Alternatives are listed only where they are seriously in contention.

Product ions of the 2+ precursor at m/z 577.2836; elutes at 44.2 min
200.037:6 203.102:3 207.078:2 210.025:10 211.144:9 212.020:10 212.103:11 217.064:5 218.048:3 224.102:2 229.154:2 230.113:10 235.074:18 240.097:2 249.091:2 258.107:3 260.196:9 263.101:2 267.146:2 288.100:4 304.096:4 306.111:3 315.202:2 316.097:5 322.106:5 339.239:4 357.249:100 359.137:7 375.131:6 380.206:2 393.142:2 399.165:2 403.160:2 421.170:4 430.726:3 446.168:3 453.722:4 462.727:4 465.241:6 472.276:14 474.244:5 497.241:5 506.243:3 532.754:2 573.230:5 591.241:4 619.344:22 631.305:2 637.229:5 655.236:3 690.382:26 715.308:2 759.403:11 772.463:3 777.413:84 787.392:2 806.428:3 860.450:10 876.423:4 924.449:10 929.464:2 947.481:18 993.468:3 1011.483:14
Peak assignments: 260.196: y2 +LK; 357.249: y3 +P; 472.276: y4 +D; 619.344: y5 +F; 690.382: y6 +A; 777.413: y7 +S; 924.449: y8 +M[Oxidation]; 462.727: y8++; 1011.483: y9 +S; 506.243: y9++; 230.113: b3 +AAS; 339.239: y3-H2O; 759.403: y7-H2O; 380.206: y7-H2O++; 860.450: y8-CH4SO; 430.726: y8-CH4SO++; 453.722: y8-H2O++; 947.481: y9-CH4SO; 993.468: y9-H2O; 474.244: y9-CH4SO++; 497.241: y9-H2O++; 532.754: y10-H2O++; 212.103: b3-H2O; 359.137: b4-H2O; 446.168: b5-H2O; 207.078: SM[Oxidation]-CO internal; 211.144: PL internal; 217.064: SM[Oxidation]-H2O internal; 235.074: SM[Oxidation] internal; 263.101: FD internal; 288.100: ASM[Oxidation]-H2O internal; 304.096: SM[Oxidation]S-H2O internal; 306.111: ASM[Oxidation] internal; 322.106: SM[Oxidation]S internal; 393.142: ASM[Oxidation]S internal; 421.170: SAFD internal
Putative peptide: AASM[Oxidation]SAFDPLK (confident)
Modified residues: oxidation on M4
Formula: C50H80N12O17S
Precursor error: +3.6 ppm
Intensity explained: 81%
Bonds covered: 8 of 10
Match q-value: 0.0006
Protein: Protein TFG (TFG, Q92734)
Residues the ladder does not order: L10-K11

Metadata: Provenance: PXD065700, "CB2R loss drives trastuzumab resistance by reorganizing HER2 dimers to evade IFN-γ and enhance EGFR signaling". The sample was obtained from Homo sapiens. Experimental condition: strain: HEK293T; material: cells; genotype: wild type. Peptides were produced with trypsin as the protease. Measured on Q Exactive (HCD).